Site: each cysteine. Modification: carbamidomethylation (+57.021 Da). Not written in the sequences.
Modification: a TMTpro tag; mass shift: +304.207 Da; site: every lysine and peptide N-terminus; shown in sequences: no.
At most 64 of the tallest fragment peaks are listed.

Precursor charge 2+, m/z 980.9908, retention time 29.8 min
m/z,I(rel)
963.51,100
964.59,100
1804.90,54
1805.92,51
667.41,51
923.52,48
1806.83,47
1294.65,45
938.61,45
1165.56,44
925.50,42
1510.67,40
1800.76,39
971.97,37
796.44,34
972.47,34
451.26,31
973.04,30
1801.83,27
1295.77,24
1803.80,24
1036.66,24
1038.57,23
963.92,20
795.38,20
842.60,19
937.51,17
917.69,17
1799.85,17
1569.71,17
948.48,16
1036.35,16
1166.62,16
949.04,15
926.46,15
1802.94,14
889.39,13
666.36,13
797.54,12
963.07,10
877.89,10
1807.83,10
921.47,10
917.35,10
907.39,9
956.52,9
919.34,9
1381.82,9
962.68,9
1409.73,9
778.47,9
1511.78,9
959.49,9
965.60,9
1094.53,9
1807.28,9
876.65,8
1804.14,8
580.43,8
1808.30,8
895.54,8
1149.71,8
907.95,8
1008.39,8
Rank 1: SCNEQIEESEK [99%]
Monoisotopic mass: 1959.9705 Da
Mass error: -1.7 ppm
Share of listed intensity explained: 38%
Measured neutral mass: 1959.967 Da
Residues whose order the peaks leave open: none
What each peak is: 451.26 [y1+]; 580.43 [y2+]; 667.41 [y3+]; 796.44 [y4+]; 925.50 [y5+]; 1038.57 [y6+]; 1166.62 [y7+]; 1409.73 [y9+]; 1569.71 [y10+]; 666.36 [b3+]; 795.38 [b4+]; 923.52 [b5+]; 1036.66 [b6+]; 1165.56 [b7+]; 1294.65 [b8+]; 1510.67 [b10+]; 1008.39 [a6+]; 778.47 [y4-H2O+ or b4-NH3+]; 971.97 [parent-H2O++]; 797.54 [y4+ M+1]; 926.46 [y5+ M+1]; 1511.78 [b10+ M+1]

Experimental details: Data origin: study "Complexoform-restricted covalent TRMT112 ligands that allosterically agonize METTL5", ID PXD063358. Organism(s): Homo sapiens. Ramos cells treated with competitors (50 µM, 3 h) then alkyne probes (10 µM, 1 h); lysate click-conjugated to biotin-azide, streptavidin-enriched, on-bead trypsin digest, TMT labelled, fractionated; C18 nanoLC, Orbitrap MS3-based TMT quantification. Conditions of this sample: strain: Ramos; material: cells; extract: streptavidin enrichment of probe-labelled proteins (protein-directed ABPP); method: TMT multiplex, MS3, Orbitrap; multiplexed conditions: DMSO or competitors FWG-1A, FWG-1B, FWG-2A, FWG-2B (50 µM, 3 h) followed by alkyne probes FWG-3A, FWG-3B, FWG-4A, FWG-4B (10 µM, 1 h); fraction: 03. Enzyme used for proteolysis: trypsin. For these spectra the fragmentation method was CID. Low-resolution MS/MS; allow 0.5 m/z on fragment masses.